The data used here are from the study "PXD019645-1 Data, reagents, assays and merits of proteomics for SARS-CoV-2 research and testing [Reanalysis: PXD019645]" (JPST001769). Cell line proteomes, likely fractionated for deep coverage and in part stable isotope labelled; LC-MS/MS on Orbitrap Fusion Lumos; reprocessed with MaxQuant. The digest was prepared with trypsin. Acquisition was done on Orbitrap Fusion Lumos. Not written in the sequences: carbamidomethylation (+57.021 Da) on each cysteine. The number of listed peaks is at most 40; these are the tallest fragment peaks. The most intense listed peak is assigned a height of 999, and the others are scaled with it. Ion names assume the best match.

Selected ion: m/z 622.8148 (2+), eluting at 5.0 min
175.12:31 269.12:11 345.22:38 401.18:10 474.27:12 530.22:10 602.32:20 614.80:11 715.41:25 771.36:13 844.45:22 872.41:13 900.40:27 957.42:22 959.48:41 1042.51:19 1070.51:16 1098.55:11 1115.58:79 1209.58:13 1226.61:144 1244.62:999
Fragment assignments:
m/z 175.12: y1
m/z 269.12: b2-NH3
m/z 345.22: y3
m/z 401.18: b3
m/z 474.27: y4
m/z 530.22: b4
m/z 602.32: y5
m/z 715.41: y6
m/z 771.36: b6
m/z 844.45: y7
m/z 872.41: a7
m/z 900.40: b7
m/z 957.42: b8
m/z 959.48: y8
m/z 1042.51: a9
m/z 1070.51: b9
m/z 1098.55: y9-NH3
m/z 1115.58: y9
m/z 1244.62: prec
Hits:
1. ERDELQEGLR (confidence 0.99)
Modifications: none | Matched intensity: 89% | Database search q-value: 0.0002